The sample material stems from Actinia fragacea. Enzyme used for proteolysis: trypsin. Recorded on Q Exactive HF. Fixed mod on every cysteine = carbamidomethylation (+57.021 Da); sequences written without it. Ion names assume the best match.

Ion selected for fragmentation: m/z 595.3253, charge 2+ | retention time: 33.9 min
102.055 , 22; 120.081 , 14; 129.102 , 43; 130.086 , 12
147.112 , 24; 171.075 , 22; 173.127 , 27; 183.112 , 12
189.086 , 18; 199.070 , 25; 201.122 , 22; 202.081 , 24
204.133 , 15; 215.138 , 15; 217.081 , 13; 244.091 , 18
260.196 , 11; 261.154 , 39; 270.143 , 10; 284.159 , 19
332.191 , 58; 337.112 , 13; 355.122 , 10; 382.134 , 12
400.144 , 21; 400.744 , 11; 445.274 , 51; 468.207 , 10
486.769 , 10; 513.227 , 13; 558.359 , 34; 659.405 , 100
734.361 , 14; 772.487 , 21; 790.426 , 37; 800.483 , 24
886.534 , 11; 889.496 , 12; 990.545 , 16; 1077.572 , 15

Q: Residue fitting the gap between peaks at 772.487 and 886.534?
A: Delta = 114.047; match: asparagine (N) (residue mass 114.043).

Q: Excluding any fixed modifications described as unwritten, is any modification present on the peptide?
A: No, none to report.

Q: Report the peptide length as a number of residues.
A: Its length is 12 residues.

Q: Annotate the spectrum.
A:
- y1 +K, 147.112
- y2 +G, 204.133
- y3 +G, 261.154
- y4 +A, 332.191
- y5 +L, 445.274
- y6 +I, 558.359
- y7 +T, 659.405
- y8 +I, 772.487
- y9 +N, 886.534
- b2 +ES, 217.081
- y1-H2O, 129.102
- y1-NH3, 130.086
- b2-H2O, 199.070
- b4-H2O, 400.144
- b5-H2O, 513.227
- a1, 102.055
- a2, 189.086
- int(SN), 202.081
- int(IT), 215.138

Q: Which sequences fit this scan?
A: ESSNITILAGGK [99%]